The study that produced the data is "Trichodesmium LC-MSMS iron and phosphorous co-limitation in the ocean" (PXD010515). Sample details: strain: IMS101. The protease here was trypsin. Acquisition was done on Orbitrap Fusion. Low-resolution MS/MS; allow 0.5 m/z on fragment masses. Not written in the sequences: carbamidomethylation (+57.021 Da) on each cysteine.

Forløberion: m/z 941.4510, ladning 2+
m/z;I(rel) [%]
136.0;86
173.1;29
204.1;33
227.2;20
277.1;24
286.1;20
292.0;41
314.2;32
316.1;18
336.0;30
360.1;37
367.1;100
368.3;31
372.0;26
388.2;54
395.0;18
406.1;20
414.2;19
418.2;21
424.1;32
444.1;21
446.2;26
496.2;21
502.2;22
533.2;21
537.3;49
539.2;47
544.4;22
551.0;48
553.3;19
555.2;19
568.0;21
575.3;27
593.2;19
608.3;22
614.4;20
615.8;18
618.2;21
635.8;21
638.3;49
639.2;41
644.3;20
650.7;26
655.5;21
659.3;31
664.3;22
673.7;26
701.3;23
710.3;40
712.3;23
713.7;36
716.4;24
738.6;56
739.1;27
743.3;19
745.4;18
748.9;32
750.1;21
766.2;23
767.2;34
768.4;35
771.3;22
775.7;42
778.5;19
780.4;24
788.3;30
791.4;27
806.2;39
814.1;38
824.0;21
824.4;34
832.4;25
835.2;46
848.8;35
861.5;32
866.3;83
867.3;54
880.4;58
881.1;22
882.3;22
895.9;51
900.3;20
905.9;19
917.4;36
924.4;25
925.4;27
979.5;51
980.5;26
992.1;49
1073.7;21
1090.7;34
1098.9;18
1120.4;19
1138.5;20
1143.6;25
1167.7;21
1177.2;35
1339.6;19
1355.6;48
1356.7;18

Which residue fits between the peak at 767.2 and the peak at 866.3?
Gap 99.1: valine (V), residue mass 99.1.

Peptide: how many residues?
The peptide is 16 residues long.

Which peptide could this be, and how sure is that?
TAYQEM[+15.9949]YIVETGIYGK, 0.99

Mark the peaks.
- 136.0: immonium Y
- 173.1: b2
- 204.1: y2
- 336.0: b3
- 367.1: y3
- 368.3: y3 13C
- 446.2: b4-H2O
- 537.3: y5
- 575.3: b5-H2O
- 593.2: b5
- 638.3: y6
- 710.3: y12²⁺
- 712.3: a6
- 767.2: y7
- 866.3: y8
- 867.3: y8 13C
- 979.5: y9
- 980.5: y9 13C

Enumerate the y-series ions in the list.
y2, y3, y5, y6, y7, y8, y9 and y12.